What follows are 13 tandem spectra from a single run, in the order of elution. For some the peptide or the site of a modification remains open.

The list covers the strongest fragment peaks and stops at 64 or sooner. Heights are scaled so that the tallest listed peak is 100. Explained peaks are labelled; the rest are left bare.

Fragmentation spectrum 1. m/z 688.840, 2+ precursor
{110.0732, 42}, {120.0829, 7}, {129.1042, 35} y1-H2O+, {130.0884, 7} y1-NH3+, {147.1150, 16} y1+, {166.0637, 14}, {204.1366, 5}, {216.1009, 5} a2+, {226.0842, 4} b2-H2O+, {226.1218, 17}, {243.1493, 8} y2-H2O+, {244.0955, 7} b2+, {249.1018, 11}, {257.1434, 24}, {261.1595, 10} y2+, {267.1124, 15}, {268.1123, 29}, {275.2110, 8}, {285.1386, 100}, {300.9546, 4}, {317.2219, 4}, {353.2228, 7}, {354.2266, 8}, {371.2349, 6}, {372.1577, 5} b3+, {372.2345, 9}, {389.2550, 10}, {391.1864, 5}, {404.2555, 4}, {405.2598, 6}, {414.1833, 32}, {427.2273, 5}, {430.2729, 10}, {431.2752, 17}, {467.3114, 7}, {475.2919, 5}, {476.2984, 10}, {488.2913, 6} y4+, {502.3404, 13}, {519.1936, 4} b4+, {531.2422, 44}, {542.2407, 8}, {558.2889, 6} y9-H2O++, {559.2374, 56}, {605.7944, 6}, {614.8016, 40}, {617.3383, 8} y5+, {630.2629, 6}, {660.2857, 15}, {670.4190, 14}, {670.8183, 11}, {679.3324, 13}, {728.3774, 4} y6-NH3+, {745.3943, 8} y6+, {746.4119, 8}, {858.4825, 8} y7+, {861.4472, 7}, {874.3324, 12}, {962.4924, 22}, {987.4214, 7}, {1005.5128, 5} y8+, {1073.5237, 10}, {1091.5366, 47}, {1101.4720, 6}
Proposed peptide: NEQM[+15.9949]LQENLNK
Match confidence: 90%
Calculated mass: 1375.6402 Da; Share of listed intensity explained: 16%; Cleavages seen: 8 of 10; Protein's organism: Carnobacterium maltaromaticum

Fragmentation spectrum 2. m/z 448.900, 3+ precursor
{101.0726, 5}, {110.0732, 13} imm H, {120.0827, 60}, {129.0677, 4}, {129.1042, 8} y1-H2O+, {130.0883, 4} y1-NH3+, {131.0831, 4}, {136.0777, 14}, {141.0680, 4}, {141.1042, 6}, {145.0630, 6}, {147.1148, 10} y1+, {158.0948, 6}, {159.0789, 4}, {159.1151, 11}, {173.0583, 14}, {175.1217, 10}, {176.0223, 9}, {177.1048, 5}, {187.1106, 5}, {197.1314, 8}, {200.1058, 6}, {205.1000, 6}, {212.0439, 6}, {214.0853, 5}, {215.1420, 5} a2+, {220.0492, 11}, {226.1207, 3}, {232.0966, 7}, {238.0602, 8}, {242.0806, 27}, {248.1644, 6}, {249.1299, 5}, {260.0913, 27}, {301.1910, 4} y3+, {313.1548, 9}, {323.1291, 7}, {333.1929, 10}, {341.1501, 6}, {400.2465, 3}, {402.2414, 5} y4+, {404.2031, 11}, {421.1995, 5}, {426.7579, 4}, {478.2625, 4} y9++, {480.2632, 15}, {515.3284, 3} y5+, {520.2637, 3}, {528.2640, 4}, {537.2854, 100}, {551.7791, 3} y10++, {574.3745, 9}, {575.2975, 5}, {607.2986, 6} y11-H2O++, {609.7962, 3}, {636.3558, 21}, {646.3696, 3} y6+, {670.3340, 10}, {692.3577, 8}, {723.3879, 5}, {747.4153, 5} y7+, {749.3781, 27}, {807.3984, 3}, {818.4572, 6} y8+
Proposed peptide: LEM[+15.9949]HATMITGPK
Match confidence: 85%
Not ruled out: another sequence or form [15%]
Calculated mass: 1343.6577 Da; Share of listed intensity explained: 12%; Cleavages seen: 9 of 11

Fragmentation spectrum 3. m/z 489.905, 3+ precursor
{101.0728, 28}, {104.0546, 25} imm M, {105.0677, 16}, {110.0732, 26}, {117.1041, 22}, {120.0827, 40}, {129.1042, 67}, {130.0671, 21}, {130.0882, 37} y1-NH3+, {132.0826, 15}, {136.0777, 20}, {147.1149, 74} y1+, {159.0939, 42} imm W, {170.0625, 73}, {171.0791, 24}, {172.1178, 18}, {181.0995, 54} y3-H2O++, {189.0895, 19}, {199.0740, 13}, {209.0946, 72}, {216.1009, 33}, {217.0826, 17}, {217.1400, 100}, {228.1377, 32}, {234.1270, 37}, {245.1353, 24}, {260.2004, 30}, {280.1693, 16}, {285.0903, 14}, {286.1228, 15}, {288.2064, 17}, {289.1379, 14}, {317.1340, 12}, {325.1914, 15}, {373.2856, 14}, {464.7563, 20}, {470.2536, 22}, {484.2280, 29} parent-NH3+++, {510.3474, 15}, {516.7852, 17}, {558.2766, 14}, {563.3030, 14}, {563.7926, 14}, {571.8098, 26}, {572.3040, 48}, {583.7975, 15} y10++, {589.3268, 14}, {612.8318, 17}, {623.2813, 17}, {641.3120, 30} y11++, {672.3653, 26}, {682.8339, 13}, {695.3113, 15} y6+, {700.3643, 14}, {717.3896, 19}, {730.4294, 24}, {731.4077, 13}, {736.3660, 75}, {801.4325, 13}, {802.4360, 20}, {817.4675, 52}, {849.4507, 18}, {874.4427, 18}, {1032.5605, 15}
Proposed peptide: WDTLEKDNSTMK
Match confidence: 90%
Calculated mass: 1466.6711 Da; Share of listed intensity explained: 18%; Cleavages seen: 4 of 11

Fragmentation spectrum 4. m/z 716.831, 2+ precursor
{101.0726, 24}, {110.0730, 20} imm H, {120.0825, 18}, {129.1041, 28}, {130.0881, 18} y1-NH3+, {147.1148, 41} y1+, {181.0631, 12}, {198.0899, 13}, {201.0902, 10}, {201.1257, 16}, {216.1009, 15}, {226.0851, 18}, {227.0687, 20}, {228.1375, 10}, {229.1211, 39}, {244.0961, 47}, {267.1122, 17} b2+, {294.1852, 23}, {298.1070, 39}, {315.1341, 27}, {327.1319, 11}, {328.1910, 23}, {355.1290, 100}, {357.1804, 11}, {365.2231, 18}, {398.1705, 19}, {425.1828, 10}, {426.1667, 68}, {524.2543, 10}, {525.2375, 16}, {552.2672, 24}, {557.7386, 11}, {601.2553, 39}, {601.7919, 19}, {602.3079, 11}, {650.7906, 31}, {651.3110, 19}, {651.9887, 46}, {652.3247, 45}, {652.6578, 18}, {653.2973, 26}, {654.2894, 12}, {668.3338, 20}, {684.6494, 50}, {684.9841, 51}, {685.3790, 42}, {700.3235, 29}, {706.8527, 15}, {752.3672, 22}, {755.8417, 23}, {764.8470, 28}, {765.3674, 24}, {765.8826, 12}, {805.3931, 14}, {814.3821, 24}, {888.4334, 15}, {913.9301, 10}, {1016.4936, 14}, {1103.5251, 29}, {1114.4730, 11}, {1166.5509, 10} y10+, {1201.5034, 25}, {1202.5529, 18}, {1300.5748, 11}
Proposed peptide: HEMC[+57.0215]DAAVQLMK
Match confidence: 60%
Not ruled out: another sequence or form [40%]

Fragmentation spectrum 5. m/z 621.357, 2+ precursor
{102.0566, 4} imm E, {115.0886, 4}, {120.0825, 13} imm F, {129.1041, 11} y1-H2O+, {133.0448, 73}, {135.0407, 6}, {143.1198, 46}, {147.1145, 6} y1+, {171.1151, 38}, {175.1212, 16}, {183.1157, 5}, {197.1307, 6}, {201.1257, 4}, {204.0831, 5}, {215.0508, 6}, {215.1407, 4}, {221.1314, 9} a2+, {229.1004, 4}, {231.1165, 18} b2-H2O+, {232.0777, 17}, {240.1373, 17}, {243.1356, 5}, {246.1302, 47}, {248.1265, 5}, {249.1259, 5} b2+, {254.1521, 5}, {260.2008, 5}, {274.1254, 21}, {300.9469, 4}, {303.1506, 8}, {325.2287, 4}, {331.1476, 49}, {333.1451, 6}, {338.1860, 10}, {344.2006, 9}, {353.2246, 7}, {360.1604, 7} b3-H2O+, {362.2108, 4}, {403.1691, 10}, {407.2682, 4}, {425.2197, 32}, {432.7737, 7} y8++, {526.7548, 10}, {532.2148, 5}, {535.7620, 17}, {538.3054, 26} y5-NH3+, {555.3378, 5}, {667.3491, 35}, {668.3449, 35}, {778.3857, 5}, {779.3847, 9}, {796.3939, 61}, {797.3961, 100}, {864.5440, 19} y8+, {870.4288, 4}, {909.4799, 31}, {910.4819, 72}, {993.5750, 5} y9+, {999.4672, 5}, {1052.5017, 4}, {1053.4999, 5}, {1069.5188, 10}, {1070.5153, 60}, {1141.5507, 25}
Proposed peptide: FTEPVIASLHK
Match confidence: 90%
Calculated mass: 1240.6816 Da; Share of listed intensity explained: 12%; Cleavages seen: 3 of 10; Protein's organism: Carnobacterium maltaromaticum

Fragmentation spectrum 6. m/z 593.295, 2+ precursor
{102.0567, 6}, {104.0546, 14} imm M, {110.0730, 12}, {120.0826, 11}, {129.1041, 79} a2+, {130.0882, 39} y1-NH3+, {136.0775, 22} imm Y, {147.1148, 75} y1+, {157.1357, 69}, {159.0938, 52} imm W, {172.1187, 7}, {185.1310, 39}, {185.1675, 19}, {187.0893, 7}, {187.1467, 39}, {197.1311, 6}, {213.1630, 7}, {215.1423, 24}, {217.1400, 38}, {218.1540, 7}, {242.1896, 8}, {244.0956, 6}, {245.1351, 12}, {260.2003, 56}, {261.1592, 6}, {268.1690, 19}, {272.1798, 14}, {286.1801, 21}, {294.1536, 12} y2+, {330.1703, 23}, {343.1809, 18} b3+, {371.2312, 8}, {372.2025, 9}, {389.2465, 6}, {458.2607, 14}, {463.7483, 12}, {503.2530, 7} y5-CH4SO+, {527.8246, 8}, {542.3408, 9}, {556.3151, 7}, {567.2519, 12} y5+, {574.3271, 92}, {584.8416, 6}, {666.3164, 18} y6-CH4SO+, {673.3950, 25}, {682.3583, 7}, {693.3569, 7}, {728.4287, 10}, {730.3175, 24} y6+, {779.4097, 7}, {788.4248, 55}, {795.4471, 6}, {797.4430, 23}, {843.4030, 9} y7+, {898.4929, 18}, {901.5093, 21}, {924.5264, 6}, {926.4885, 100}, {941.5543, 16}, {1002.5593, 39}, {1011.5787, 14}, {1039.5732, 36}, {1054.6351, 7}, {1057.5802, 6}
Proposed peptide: GVWLYGTDM[+15.9949]K
Match confidence: 99%
Calculated mass: 1184.5536 Da; Share of listed intensity explained: 27%; Cleavages seen: 5 of 9; Protein's organism: Carnobacterium maltaromaticum

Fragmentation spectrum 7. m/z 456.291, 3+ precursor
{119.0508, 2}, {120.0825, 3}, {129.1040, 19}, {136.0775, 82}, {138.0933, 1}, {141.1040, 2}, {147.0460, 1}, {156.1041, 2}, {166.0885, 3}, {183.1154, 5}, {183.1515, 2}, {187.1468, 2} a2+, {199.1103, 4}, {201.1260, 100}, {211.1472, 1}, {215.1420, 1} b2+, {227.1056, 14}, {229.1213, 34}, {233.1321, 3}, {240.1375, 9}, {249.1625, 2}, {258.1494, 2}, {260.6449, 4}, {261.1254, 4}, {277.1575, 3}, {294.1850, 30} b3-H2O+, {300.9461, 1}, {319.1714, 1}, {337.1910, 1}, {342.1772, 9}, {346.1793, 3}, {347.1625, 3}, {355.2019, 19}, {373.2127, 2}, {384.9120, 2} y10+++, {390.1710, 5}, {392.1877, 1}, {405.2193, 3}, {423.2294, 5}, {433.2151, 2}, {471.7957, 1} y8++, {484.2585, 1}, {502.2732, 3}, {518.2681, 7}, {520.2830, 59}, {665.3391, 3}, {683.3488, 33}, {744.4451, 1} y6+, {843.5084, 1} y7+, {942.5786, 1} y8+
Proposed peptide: LTPIVVVNKIDR
Match confidence: 90%
Calculated mass: 1365.8344 Da; Share of listed intensity explained: 8%; Cleavages seen: 4 of 11

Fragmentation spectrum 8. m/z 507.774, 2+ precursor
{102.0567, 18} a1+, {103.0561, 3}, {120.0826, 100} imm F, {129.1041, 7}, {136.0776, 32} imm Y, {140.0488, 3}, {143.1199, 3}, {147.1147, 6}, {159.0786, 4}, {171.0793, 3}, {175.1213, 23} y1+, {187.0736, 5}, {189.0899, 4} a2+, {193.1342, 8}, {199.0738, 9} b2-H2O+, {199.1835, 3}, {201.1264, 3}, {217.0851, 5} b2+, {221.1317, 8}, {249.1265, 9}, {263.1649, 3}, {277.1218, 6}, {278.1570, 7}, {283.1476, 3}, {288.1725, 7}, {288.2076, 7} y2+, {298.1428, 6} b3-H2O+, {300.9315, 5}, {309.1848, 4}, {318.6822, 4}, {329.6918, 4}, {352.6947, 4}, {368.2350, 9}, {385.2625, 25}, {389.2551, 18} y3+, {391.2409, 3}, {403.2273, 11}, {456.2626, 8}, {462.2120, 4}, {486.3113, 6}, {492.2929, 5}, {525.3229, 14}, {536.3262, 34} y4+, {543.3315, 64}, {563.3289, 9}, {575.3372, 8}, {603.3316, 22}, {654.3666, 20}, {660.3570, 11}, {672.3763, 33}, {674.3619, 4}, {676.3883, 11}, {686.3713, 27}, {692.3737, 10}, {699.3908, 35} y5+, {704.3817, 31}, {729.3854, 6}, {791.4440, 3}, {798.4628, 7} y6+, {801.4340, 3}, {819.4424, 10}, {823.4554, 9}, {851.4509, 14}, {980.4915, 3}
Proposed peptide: ESVYFTIR
Match confidence: 99%
Calculated mass: 1013.5182 Da; Share of listed intensity explained: 37%; Cleavages seen: 6 of 7; Protein's organism: Carnobacterium maltaromaticum
Likely co-fragmented peptide: IRDAFTFEGTPIR (3+, m/z 508.28): y3+ (385.26); b4+ (456.26); y4+ (486.31); y5+ (543.33); b5+ (603.33); y6+ (672.38); b6+ (704.38); y7+ (819.44); b7+ (851.45); b8+ (980.49)

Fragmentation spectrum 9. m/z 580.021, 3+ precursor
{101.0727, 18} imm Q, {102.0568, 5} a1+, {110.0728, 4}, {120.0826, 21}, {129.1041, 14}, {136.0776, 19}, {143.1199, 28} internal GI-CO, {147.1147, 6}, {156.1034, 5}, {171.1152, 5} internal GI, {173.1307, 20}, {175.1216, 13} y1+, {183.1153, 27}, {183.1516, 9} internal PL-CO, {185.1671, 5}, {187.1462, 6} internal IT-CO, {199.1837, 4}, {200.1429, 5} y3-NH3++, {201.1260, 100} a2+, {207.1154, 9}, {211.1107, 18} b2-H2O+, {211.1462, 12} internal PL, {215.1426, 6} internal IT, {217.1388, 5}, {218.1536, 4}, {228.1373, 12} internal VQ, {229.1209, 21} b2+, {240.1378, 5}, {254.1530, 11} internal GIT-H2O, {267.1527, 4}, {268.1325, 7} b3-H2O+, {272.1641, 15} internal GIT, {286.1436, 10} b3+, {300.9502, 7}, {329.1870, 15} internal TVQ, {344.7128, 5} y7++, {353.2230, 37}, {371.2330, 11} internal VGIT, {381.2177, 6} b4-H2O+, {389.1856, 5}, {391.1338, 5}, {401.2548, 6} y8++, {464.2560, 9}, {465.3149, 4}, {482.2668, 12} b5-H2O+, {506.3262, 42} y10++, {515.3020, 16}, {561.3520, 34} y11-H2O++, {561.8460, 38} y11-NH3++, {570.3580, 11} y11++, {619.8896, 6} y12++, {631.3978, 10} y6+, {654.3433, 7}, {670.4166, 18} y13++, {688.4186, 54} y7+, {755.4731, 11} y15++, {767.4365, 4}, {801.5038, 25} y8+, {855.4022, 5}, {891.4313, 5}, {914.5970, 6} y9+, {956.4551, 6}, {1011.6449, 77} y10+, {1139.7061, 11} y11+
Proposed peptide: EVGITVQPLIGGASIKR
Match confidence: 99%
Calculated mass: 1737.0149 Da; Share of listed intensity explained: 73%; Cleavages seen: 11 of 16; Protein's organism: Carnobacterium maltaromaticum

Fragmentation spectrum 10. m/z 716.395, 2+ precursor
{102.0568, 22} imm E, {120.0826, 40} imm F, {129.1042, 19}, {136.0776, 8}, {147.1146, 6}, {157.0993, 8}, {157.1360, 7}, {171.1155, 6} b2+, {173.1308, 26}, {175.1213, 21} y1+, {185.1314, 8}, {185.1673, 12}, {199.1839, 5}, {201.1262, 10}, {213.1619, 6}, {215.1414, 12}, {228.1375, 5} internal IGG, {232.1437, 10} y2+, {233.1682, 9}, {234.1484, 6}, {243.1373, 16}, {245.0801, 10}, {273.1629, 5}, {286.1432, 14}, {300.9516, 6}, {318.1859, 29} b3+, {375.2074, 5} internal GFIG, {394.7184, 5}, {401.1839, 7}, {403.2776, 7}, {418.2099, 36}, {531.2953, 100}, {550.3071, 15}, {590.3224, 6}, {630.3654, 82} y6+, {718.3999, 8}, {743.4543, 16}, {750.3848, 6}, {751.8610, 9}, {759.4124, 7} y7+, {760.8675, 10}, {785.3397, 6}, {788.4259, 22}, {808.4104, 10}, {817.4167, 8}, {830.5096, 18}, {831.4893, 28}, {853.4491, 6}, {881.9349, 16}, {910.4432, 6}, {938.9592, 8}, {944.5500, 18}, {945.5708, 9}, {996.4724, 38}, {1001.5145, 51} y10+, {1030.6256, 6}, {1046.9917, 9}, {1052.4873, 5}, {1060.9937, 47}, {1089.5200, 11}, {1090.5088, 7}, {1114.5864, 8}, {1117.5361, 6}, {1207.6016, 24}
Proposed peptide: LGFIGGQEGEVIGR
Match confidence: 99%
Calculated mass: 1430.7518 Da; Share of listed intensity explained: 28%; Cleavages seen: 7 of 13; Protein's organism: Carnobacterium maltaromaticum
Likely co-fragmented peptide: GVEVWLDRDHPESIEGGDELVLNER (4+, m/z 716.61): b2+ (157.10); b3+ (286.14); y3+ (418.21); y4+ (531.30); y6+ (743.45); b10+ (1207.60)

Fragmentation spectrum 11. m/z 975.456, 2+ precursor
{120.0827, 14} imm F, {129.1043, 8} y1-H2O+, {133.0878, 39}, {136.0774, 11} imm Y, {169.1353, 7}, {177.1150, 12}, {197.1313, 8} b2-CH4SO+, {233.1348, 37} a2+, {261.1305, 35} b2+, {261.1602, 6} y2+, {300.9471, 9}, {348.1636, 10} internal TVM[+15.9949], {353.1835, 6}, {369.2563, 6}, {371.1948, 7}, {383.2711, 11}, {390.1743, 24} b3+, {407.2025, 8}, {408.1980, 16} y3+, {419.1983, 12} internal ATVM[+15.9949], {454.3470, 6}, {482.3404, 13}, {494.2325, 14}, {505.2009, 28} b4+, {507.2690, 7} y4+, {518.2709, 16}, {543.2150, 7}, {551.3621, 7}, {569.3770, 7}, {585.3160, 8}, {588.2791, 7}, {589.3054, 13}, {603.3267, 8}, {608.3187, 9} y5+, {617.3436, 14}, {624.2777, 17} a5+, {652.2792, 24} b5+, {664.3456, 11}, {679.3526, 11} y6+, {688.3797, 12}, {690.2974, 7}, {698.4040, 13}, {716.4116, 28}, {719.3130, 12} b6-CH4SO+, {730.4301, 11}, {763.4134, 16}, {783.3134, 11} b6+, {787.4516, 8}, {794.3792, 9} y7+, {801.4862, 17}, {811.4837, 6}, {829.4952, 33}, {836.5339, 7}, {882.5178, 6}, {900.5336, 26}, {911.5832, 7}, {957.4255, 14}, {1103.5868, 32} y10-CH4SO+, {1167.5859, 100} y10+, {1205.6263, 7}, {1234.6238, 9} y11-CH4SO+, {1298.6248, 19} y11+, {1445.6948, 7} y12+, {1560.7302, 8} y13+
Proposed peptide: M[+15.9949]LEDFMPIYDATVM[+15.9949]NK
Match confidence: 99%
Calculated mass: 1948.8621 Da; Share of listed intensity explained: 51%; Cleavages seen: 11 of 15; Protein's organism: Carnobacterium maltaromaticum

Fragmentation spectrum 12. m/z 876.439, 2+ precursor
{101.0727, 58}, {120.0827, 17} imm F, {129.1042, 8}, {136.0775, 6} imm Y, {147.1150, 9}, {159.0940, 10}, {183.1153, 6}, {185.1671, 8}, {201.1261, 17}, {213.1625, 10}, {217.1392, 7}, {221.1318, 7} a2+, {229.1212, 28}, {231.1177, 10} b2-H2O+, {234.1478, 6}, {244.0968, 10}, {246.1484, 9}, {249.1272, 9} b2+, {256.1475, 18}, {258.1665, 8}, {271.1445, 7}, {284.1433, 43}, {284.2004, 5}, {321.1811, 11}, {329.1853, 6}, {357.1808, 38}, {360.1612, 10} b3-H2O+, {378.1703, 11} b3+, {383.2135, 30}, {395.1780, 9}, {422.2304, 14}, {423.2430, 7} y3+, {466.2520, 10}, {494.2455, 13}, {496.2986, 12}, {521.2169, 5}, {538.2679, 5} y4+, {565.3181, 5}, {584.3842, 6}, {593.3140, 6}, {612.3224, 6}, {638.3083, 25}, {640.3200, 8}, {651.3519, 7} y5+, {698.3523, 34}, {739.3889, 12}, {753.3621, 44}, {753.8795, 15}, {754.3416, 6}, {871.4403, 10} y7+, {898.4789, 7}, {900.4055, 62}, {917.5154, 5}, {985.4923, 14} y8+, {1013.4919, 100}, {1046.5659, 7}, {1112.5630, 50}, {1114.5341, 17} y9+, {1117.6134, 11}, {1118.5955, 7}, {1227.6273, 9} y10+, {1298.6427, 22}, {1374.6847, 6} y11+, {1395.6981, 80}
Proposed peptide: FTEFLENGYIDTFR
Match confidence: 90%
Calculated mass: 1750.8203 Da; Share of listed intensity explained: 13%; Cleavages seen: 9 of 13; Protein's organism: Carnobacterium maltaromaticum

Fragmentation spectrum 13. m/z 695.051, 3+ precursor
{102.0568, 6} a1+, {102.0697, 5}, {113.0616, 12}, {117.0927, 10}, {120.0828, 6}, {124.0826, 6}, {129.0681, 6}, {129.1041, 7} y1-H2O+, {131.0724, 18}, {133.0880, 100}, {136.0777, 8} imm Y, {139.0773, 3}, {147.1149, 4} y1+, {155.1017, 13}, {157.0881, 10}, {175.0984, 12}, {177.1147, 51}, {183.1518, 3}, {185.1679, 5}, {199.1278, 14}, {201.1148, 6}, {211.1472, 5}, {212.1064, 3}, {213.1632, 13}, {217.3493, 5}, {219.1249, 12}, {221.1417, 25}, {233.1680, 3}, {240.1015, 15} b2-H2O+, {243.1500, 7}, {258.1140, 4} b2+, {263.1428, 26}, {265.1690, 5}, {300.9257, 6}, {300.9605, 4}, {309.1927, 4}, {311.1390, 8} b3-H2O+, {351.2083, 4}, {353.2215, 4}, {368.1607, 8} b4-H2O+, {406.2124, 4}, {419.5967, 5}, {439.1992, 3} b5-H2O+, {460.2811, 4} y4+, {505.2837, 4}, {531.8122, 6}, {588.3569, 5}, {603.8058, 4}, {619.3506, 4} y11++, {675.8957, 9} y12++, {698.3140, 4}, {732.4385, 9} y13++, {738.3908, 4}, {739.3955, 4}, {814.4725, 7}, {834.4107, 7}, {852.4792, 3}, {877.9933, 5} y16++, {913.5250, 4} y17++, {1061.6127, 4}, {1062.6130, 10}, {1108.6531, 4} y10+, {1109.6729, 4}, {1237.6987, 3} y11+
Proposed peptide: EQAGAYLIEGIHLIDEAIK
Match confidence: 90%
Calculated mass: 2082.0997 Da; Share of listed intensity explained: 18%; Cleavages seen: 8 of 18; Protein's organism: Carnobacterium maltaromaticum

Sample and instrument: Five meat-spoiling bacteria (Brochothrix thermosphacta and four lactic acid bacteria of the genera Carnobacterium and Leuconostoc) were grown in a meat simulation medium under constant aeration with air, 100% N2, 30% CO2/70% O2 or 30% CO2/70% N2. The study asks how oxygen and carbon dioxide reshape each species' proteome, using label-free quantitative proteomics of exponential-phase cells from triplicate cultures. Experimental condition: material: bacterial cells; medium: meat simulation medium; time: exponential growth phase. For digestion, trypsin was used. Tandem mass spectra were obtained on Q Exactive HF-X by means of HCD fragmentation.